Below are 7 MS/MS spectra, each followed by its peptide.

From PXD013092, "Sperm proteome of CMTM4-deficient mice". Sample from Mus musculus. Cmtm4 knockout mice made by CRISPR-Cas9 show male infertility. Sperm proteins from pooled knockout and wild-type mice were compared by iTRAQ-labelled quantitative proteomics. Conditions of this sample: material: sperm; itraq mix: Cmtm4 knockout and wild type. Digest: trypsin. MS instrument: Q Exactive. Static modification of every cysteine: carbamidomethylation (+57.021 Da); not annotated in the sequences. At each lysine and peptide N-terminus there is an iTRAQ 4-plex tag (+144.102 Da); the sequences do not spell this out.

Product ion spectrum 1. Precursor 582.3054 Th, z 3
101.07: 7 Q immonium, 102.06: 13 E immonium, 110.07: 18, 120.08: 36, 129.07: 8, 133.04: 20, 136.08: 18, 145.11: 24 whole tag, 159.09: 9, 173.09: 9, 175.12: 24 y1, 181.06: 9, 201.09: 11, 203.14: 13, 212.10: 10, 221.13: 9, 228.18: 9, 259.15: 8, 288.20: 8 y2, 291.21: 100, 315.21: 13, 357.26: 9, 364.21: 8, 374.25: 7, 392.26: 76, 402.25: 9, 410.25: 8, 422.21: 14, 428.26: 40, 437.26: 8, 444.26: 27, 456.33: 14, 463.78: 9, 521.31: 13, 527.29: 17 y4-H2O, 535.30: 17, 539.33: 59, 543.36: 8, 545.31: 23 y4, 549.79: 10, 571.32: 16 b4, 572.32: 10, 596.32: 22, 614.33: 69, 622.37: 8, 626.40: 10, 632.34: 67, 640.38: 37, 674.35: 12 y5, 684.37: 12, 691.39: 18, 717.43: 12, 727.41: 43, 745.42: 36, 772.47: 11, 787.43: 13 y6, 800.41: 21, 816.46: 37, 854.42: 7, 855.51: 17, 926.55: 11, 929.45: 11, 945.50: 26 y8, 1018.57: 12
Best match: LSPETQSAIEQEIR
How sure: 90%
Close rivals: none in contention
Monoisotopic mass: 1743.9125 Da
Precursor error: -10.4 ppm
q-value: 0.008
Source protein: ATP-dependent zinc metalloprotease YME1L1 (Yme1l1, O88967)
Organism: Mus musculus

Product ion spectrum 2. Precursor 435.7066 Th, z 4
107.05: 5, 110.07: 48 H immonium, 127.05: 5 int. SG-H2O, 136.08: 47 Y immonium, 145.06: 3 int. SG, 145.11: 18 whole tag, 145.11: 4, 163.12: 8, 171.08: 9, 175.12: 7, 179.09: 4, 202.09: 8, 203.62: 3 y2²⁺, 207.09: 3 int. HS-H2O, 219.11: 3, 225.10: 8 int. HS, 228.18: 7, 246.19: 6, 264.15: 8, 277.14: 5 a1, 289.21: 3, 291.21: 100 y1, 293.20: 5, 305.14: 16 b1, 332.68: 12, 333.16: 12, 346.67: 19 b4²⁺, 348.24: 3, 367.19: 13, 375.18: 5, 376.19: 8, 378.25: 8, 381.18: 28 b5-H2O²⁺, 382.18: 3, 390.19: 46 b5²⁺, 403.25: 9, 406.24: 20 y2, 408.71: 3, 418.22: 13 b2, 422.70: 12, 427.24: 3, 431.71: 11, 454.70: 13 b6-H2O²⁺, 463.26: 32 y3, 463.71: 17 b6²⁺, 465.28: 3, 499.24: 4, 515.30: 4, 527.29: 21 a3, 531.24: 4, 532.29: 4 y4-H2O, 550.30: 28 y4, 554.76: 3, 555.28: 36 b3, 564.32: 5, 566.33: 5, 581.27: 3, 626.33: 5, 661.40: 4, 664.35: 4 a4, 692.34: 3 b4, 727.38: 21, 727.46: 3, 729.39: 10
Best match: CLHHSM(+15.99)YTSGDK
How sure: 99%
Close rivals: none in contention
Monoisotopic mass: 1738.8011 Da
Precursor error: -2.2 ppm
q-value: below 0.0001
Source protein: A-kinase anchor protein 4 (Akap4, Q60662)
Organism: Mus musculus

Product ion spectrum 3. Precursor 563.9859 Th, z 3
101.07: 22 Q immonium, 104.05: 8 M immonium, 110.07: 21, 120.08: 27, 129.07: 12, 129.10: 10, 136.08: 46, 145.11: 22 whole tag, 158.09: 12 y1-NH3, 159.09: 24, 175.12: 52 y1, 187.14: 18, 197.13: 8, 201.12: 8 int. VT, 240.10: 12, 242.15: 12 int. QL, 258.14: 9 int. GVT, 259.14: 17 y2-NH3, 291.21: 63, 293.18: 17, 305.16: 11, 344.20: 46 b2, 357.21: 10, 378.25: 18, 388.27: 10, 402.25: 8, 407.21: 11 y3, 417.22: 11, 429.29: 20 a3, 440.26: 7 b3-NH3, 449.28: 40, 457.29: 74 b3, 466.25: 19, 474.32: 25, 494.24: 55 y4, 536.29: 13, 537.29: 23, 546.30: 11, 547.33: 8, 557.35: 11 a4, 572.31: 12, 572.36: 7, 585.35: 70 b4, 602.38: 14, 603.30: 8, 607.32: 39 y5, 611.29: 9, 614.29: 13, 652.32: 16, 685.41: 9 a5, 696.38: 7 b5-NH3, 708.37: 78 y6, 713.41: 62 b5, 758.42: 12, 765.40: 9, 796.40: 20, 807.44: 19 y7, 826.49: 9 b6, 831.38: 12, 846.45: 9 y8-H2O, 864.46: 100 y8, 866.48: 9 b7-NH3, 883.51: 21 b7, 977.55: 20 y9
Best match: AQLQQLGVTLSMTR
How sure: 99%
Close rivals: none in contention
Monoisotopic mass: 1688.9365 Da
Precursor error: -0.4 ppm
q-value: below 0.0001
Source protein: Nuclear pore complex protein Nup54 (Nup54, Q8BTS4)
Organism: Mus musculus

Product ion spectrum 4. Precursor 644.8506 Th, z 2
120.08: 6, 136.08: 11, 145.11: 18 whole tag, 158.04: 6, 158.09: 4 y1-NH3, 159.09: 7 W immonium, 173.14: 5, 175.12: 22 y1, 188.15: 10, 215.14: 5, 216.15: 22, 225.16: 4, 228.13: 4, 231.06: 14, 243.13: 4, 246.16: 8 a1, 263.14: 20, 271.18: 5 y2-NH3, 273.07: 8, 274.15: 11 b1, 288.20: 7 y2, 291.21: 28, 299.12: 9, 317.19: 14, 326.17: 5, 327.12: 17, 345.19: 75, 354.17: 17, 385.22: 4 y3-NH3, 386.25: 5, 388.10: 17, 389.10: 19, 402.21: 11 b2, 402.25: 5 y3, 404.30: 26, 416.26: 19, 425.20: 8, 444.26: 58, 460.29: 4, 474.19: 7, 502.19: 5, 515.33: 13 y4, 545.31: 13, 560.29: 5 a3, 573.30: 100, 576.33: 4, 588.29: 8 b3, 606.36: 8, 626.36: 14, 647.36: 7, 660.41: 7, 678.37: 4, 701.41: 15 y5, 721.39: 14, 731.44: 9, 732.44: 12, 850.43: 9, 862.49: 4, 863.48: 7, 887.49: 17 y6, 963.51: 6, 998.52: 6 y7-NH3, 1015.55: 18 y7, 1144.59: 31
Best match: EQWWLNLR
How sure: 99%
Close rivals: none in contention
Monoisotopic mass: 1287.6846 Da
Precursor error: +1.6 ppm
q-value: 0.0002
Source protein: ATP-dependent 6-phosphofructokinase, liver type (Pfkl, P12382)
Organism: Mus musculus

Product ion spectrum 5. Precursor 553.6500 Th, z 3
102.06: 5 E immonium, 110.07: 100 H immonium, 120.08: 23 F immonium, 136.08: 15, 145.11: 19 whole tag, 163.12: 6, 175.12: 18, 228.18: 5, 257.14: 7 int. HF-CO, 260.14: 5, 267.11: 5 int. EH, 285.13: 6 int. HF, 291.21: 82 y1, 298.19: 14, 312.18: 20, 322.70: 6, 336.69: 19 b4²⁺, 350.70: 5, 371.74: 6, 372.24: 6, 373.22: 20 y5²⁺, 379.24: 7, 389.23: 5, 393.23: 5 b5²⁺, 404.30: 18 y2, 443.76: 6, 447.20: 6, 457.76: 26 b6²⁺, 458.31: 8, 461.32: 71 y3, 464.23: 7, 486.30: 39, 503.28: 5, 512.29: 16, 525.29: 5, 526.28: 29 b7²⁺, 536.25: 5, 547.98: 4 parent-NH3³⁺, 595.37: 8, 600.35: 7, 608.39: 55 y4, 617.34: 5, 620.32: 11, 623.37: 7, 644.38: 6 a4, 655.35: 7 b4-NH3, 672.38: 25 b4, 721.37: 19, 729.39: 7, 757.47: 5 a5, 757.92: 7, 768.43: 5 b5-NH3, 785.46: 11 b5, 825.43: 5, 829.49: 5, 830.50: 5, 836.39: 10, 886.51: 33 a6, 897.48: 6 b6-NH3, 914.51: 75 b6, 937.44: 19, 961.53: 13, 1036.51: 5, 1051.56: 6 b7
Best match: IREEIEHFGIK
How sure: 90%
Close rivals: none in contention
Monoisotopic mass: 1657.9395 Da
Precursor error: -6.8 ppm
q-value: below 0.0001
Source protein: Septin-4 (Septin4, P28661)
Organism: Mus musculus

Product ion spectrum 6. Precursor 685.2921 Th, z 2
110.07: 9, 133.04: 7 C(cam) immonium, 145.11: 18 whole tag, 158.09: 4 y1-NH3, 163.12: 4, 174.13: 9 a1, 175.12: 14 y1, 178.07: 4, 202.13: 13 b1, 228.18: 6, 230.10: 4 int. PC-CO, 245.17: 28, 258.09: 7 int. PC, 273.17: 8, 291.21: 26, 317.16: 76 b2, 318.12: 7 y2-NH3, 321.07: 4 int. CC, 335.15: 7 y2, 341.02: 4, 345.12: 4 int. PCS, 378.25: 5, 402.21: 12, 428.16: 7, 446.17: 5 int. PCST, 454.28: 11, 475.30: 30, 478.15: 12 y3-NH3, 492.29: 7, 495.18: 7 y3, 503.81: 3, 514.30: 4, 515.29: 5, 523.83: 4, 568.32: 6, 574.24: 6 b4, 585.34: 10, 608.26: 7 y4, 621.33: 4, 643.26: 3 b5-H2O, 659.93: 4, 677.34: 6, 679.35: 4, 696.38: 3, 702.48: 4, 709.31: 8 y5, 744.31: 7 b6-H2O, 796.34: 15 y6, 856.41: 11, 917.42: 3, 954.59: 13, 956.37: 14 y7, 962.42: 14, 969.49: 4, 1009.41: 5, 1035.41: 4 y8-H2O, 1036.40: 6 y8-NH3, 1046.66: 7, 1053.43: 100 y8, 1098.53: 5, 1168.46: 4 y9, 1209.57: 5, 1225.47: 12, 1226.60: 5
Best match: GDPCSTICCR
How sure: 99%
Close rivals: none in contention
Monoisotopic mass: 1368.5706 Da
Precursor error: -0.7 ppm
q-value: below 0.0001
Source protein: Phospholipase B-like 1 (Plbd1, Q8VCI0)
Organism: Mus musculus

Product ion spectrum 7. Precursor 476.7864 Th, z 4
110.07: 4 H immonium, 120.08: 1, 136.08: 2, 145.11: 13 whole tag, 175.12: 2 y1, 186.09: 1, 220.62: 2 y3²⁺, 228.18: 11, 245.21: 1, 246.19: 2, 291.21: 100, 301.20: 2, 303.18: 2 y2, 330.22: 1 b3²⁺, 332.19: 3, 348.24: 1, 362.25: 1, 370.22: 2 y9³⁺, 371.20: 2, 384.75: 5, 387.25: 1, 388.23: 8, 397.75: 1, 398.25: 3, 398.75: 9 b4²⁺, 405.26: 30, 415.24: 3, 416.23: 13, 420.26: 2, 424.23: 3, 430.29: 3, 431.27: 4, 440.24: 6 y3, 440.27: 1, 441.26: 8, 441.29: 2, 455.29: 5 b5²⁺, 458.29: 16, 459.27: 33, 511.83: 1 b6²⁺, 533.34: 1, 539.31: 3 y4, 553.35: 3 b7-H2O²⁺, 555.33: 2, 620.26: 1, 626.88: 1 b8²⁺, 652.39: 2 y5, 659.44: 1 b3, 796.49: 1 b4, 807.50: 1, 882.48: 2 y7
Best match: KLEHLITELVHQR
How sure: 90%
Close rivals: none in contention
Monoisotopic mass: 1903.1247 Da
Precursor error: -4.3 ppm
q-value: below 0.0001
Source protein: Cytoplasmic dynein 1 heavy chain 1 (Dync1h1, Q9JHU4)
Organism: Mus musculus